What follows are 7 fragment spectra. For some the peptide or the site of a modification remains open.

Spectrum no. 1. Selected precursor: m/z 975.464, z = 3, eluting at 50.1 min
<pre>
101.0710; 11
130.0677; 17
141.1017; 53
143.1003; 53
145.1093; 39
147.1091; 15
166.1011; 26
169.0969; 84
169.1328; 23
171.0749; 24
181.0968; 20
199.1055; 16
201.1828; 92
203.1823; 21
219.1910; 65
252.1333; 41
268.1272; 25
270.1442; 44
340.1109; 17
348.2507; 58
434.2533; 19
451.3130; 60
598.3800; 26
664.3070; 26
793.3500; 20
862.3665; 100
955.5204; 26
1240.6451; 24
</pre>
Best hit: (+304.21)-EDDES(+79.97)PVSTAPATPTSPMEFK(+304.21) (fairly confident)
Share of listed intensity explained: 37% | Species: Drosophila melanogaster
Fragment annotation: y1 at 451.3130; y2 at 598.3800; y5 at 955.5204; y8 at 1240.6451; b1 at 434.2533; b3 at 664.3070; b4 at 793.3500; b5-H3PO4 at 862.3665; internal-TAP-H2O at 252.1333; internal-TAP at 270.1442

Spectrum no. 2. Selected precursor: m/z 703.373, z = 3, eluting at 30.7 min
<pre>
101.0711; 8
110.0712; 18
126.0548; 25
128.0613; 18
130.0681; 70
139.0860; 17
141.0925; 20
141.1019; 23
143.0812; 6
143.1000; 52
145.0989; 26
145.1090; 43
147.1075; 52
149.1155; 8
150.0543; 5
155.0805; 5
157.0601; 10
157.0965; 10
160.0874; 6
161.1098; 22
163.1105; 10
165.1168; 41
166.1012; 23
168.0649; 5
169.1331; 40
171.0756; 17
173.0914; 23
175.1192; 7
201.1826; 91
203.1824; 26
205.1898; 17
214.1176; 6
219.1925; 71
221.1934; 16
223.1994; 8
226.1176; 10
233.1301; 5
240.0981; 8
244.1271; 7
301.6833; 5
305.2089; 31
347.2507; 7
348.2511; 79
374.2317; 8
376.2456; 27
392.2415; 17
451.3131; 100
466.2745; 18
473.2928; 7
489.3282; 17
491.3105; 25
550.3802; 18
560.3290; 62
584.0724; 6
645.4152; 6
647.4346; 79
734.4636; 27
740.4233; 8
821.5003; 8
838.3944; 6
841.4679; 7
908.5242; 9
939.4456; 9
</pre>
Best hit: (+304.21)-SVS(+79.97)PTTAATSSSPVK(+304.21) (confident)
Share of listed intensity explained: 29%
Fragment annotation: y1 at 451.3131; y2 at 550.3802; y3 at 647.4346; y4 at 734.4636; y5 at 821.5003; y6 at 908.5242; b1 at 392.2415; b2 at 491.3105; b2-H2O at 473.2928; b3-H3PO4 at 560.3290; b5-H2O at 838.3944; b6-H2O at 939.4456; internal-TAA-H2O at 226.1176; internal-TAA at 244.1271; whole tag at 305.2089

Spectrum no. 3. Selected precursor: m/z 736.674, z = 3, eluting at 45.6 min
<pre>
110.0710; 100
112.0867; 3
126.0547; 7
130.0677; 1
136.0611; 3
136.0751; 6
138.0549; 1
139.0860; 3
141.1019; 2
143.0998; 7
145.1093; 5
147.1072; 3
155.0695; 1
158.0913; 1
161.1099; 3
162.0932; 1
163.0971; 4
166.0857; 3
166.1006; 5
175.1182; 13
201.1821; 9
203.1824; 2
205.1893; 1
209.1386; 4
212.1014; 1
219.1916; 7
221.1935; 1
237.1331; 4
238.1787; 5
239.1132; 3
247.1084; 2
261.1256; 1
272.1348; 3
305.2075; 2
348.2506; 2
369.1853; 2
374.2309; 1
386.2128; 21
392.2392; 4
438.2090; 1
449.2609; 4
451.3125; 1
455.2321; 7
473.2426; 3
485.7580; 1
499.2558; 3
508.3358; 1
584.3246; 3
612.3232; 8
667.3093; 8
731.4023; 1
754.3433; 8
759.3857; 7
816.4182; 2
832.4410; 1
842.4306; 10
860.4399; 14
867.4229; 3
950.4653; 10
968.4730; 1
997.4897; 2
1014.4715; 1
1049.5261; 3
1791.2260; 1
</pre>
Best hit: (+304.21)-SGYFTHVM(+15.99)ISPDS(+79.97)PNR (leaning); else (+304.21)-SGYFTHVM(+15.99)IS(+79.97)PDSPNR (doubtful)
Species: Drosophila melanogaster
Fragment annotation (top candidate): y1 at 175.1182; y3 at 386.2128; b1 at 392.2392; b2 at 449.2609; b3 at 612.3232; b4 at 759.3857; b5 at 860.4399; b6 at 997.4897; b6^2+ at 499.2558; y1-NH3 at 158.0913; y2-NH3 at 272.1348; y3-NH3 at 369.1853; y4-H3PO4 at 455.2321; y6-H3PO4 at 667.3093; y7-H3PO4 at 754.3433; y8-H3PO4 at 867.4229; y9-H3PO4 at 1014.4715; b5-H2O at 842.4306; b15-H3PO4^2+ at 968.4730; a3 at 584.3246; a5 at 832.4410; internal-HV-CO at 209.1386; internal-PN at 212.1014; internal-HV at 237.1331; internal-TH at 239.1132; internal-VM(+15.99) at 247.1084; internal-M(+15.99)I at 261.1256; imm. H at 110.0710; imm. R-NH3 at 112.0867; imm. Y at 136.0751; whole tag at 305.2075

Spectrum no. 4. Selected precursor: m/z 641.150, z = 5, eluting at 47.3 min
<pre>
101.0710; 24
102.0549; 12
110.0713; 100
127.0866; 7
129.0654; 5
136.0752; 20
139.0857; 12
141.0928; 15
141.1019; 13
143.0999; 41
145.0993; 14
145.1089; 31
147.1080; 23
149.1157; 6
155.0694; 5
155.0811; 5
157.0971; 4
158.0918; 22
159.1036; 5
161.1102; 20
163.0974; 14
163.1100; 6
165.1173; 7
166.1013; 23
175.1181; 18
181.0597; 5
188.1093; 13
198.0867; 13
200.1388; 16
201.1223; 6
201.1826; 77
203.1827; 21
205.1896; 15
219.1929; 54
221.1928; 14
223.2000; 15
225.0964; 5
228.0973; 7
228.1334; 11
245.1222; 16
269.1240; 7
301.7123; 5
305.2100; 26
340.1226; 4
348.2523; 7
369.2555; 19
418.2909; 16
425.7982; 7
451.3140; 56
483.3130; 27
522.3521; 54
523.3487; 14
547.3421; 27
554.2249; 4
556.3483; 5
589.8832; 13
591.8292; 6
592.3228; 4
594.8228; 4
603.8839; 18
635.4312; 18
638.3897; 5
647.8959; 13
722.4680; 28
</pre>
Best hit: (+304.21)-K(+304.21)IDAGLS(+79.97)ASQQNLVDNHSIAK(+304.21) (leaning); else (+304.21)-K(+304.21)IDAGLSAS(+79.97)QQNLVDNHSIAK(+304.21) (doubtful)
Species: Drosophila melanogaster
Fragment annotation (top candidate): y1 at 451.3140; y2 at 522.3521; y3 at 635.4312; y4 at 722.4680; b1^2+ at 369.2555; b2^2+ at 425.7982; b3^2+ at 483.3130; b5^2+ at 547.3421; b6^2+ at 603.8839; b7-H3PO4^2+ at 638.3897; imm. Q at 101.0710; imm. H at 110.0713; whole tag at 305.2100

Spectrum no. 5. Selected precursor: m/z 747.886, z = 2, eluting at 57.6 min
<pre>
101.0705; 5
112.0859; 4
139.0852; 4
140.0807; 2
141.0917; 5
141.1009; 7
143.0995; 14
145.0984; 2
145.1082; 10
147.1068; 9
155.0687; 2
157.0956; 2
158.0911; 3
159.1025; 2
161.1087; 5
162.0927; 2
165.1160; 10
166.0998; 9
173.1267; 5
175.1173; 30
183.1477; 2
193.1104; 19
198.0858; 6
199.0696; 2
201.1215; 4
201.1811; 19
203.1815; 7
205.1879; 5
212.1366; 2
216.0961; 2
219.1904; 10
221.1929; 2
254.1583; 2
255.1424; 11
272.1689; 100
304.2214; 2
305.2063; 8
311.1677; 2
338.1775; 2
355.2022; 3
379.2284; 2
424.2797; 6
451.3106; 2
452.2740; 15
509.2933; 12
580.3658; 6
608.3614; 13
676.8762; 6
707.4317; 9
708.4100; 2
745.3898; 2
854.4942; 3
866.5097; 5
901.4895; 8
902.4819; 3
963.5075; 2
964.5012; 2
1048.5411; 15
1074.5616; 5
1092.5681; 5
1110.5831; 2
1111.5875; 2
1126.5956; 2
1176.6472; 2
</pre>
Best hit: (+304.21)-FGVVFSTT(+79.97)PR (fairly confident); else (+304.21)-FGVVFS(+79.97)TTPR (doubtful)
Share of listed intensity explained: 48%
Fragment annotation (top candidate): y1 at 175.1173; y2 at 272.1689; b1 at 452.2740; b2 at 509.2933; b3 at 608.3614; b4 at 707.4317; b5 at 854.4942; y1-NH3 at 158.0911; y2-H2O at 254.1583; y2-NH3 at 255.1424; y3-H3PO4 at 355.2022; a1 at 424.2797; a3 at 580.3658; internal-GV at 157.0956; imm. R-NH3 at 112.0859; whole tag at 305.2063

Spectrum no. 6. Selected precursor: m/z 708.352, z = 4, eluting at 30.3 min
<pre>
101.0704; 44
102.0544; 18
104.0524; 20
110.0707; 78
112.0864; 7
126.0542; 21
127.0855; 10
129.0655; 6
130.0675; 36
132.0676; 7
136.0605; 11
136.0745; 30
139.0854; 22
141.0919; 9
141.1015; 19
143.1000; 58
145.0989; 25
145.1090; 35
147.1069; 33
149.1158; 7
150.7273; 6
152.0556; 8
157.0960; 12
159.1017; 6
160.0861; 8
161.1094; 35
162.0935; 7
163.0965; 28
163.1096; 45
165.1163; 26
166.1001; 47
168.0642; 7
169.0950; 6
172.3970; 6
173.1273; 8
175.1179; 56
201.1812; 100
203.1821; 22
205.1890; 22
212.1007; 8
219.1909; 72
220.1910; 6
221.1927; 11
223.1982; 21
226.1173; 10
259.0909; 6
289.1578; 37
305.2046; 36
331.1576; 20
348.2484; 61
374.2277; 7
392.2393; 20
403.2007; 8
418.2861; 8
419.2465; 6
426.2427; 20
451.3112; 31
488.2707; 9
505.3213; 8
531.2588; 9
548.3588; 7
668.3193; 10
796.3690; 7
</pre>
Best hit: (+304.21)-SIS(+79.97)LK(+304.21)EEDTDVEQHQNNR (leaning); else (+304.21)-SISLK(+304.21)EEDT(+79.97)DVEQHQNNR (doubtful)
Species: Drosophila melanogaster
Fragment annotation (top candidate): y1 at 175.1179; y2 at 289.1578; y3 at 403.2007; y4 at 531.2588; y5 at 668.3193; y6 at 796.3690; b1 at 392.2393; b2 at 505.3213; imm. Q at 101.0704; imm. E at 102.0544; imm. H at 110.0707; imm. R-NH3 at 112.0864

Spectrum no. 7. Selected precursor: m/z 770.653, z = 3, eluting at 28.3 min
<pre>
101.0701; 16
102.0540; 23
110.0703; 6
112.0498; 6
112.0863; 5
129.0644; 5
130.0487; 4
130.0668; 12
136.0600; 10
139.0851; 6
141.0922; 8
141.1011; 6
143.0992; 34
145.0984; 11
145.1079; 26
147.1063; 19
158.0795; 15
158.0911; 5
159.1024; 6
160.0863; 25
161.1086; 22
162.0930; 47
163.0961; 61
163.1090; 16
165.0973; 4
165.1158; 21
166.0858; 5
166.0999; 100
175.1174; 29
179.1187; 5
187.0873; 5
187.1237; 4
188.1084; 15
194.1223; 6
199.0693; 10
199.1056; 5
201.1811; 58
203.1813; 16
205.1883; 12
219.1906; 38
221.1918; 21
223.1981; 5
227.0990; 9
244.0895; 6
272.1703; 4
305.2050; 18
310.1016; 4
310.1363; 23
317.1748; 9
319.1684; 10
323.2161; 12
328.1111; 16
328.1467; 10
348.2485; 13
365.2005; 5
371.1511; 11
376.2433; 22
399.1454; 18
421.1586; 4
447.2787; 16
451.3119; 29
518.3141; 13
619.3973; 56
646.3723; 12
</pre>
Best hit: (+304.21)-AAAQFDS(+79.97)DDEDDAQQGSR (leaning); else (+304.21)-AAAQFDSDDEDDAQQGS(+79.97)R (doubtful)
Species: Drosophila melanogaster
Fragment annotation (top candidate): y1 at 175.1174; y3 at 319.1684; y3^2+ at 160.0863; b1 at 376.2433; b2 at 447.2787; b3 at 518.3141; b4 at 646.3723; y1-NH3 at 158.0911; a1 at 348.2485; imm. Q at 101.0701; imm. E at 102.0540; imm. R-NH3 at 112.0863; whole tag at 305.2050

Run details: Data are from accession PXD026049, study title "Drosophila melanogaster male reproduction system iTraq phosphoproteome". Derived from Drosophila melanogaster. Experimental condition: material: male reproductive system (testis, accessory gland, ejaculatory duct, ejaculatory bulb); extract: TiO2 phosphopeptide enrichment; mixed conditions: Wolbachia wMel-infected and uninfected males, 3 replicates each. Proteolytic enzyme: trypsin. These are HCD spectra acquired on Q Exactive HF.